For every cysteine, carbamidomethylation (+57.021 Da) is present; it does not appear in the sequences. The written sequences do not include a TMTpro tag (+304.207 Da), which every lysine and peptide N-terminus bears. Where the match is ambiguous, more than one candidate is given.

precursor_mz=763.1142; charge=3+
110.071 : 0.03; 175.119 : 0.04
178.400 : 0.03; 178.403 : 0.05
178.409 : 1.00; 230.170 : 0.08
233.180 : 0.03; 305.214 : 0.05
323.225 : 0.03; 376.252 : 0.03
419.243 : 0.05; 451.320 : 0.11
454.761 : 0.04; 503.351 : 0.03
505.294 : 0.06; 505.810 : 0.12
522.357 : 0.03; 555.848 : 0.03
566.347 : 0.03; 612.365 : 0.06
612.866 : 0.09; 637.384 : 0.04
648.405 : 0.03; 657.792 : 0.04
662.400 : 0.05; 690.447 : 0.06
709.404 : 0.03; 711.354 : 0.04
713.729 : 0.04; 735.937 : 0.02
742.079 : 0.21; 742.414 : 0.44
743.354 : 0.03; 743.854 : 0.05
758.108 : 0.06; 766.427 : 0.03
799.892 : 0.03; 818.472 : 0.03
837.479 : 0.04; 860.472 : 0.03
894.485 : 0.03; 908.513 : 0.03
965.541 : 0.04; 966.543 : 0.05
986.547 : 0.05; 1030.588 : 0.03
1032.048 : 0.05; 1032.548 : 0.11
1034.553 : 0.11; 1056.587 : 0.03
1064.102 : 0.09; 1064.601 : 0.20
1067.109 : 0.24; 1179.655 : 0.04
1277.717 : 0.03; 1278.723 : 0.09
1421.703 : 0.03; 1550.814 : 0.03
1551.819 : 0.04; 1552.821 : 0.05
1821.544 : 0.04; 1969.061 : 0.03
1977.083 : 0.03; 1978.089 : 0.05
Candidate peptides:
- KGTDVNVFNTILTTR (confidence 0.90)
Modifications: only the fixed ones
Calculated monoisotopic mass: 2286.3193 Da
Precursor mass error: +0.7 ppm
Matched intensity: 17%
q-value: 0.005
Source protein: Annexin A1 (ANXA1, P04083)
Location: 214-228
Assignments: 175.119 y1 | 305.214 whole tag | 505.810 b4^2 | 612.365 b6^2 | 612.866 b6^2 M+1 | 818.472 y7 | 965.541 y8 | 966.543 y8 M+1 | 1064.601 y9 | 1277.717 y11 | 1550.814 y14 | 1551.819 y14 M+1 | 1552.821 y14 M+2

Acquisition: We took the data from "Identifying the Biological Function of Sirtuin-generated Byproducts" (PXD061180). The sample was sourced from Homo sapiens. The sample: strain: HCT116; material: cell lysate; extract: soluble fraction after 48-58 °C heat gradient; multiplexed treatments: water control, O-acetyl-ADP-ribose, ADP-ribose, nicotinamide, NAD, AMP (1 mM each). Protease used: trypsin. The fragmentation method was HCD, and the measurements were made on Orbitrap Fusion Lumos.